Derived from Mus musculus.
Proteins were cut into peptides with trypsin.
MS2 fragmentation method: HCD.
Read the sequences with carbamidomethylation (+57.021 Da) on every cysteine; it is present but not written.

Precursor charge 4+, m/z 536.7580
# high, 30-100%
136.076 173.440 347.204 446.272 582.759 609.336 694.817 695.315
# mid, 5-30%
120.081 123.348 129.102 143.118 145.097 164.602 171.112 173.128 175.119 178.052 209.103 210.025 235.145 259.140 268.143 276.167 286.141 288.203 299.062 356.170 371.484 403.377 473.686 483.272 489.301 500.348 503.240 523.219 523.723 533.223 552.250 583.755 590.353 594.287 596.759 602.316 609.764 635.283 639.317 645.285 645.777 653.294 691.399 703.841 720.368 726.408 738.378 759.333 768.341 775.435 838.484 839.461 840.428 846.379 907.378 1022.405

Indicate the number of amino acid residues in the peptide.
Length: 19 residues.

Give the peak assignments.
175.119 → y1
276.167 → y2
347.204 → y3
446.272 → y4
609.336 → y5
738.378 → y6
171.112 → b2
286.141 → b3
635.283 → b6
523.219 → b10^2
596.759 → b11^2
653.294 → b12^2
768.341 → b14^2
259.140 → y2-NH3
720.368 → y6-H2O
694.817 → b13-H2O^2
759.333 → b14-H2O^2
143.118 → a2
120.081 → immonium F
136.076 → immonium Y
523.723 → b10^2 13C
695.315 → b13-H2O^2 13C

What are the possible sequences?
VADPDHDHTGFLTEYVATR (99%)

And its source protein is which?
Mitogen-activated protein kinase 1 (Mapk1, P63085), residues 171 to 189; the same sequence is also encoded elsewhere (other genes: 1).